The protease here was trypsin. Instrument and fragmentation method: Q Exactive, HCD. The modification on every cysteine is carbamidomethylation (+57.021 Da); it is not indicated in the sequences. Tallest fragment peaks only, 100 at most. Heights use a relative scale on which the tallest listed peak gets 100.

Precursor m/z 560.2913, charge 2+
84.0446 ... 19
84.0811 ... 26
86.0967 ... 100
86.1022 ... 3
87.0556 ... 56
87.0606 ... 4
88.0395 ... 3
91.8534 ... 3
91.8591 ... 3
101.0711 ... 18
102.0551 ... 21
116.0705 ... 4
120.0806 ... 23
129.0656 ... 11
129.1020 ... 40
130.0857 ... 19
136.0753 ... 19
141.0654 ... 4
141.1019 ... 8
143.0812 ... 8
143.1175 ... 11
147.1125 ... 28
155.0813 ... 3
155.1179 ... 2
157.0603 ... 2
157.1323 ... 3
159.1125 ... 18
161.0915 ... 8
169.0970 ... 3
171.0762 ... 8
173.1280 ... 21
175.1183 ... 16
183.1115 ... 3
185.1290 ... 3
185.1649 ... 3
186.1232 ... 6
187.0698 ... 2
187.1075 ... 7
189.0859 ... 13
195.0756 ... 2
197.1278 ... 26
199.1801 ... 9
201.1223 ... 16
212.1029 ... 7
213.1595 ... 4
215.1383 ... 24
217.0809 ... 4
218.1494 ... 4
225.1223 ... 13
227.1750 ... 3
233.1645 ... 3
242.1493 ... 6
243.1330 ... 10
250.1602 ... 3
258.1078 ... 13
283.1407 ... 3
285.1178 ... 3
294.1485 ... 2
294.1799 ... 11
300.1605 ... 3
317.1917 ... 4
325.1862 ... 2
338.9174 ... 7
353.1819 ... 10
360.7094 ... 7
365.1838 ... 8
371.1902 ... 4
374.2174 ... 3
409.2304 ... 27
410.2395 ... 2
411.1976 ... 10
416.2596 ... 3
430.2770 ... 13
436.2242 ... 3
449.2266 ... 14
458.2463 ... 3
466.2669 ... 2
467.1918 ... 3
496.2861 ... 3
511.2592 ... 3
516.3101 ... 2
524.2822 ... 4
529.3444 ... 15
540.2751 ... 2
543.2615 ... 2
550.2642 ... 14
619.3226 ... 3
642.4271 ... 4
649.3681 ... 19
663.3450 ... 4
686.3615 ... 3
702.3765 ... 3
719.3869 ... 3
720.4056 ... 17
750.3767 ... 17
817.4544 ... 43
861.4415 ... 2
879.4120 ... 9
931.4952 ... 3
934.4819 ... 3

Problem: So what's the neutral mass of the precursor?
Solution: 1118.568 Da = 2 × (m/z − 1.00728).

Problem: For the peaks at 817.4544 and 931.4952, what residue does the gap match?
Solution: A difference of 114.0408 is observed; it matches asparagine (N), residue mass 114.0429.

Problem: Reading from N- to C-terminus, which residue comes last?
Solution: K = lysine.

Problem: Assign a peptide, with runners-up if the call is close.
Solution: {"TSNPAGGQLFK": "near certain, 99%"}

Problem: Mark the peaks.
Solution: 84.0446 = Q-NH3 immonium, 84.0811 = K-NH3 immonium, 86.0967 = L/I immonium, 87.0556 = N immonium, 101.0711 = Q immonium, 120.0806 = F immonium, 129.1020 = y1-H2O, 130.0857 = y1-NH3, 147.1125 = y1, 161.0915 = a2, 171.0762 = b2-H2O, 189.0859 = b2, 283.1407 = internal-NPA, 285.1178 = b3-H2O, 294.1799 = y2, 325.1862 = y6(2+), 360.7094 = y7(2+), 409.2304 = y8(2+), 411.1976 = internal-PAGGQ, 524.2822 = internal-PAGGQL, 649.3681 = y6, 720.4056 = y7, 817.4544 = y8, 931.4952 = y9

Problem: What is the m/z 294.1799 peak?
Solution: The ion y2 accounts for m/z 294.1799: the last 2 residues (FK), charge 1+.

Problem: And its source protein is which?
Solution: DNA polymerase epsilon catalytic subunit A (POL2, P21951), residues 1389 to 1399.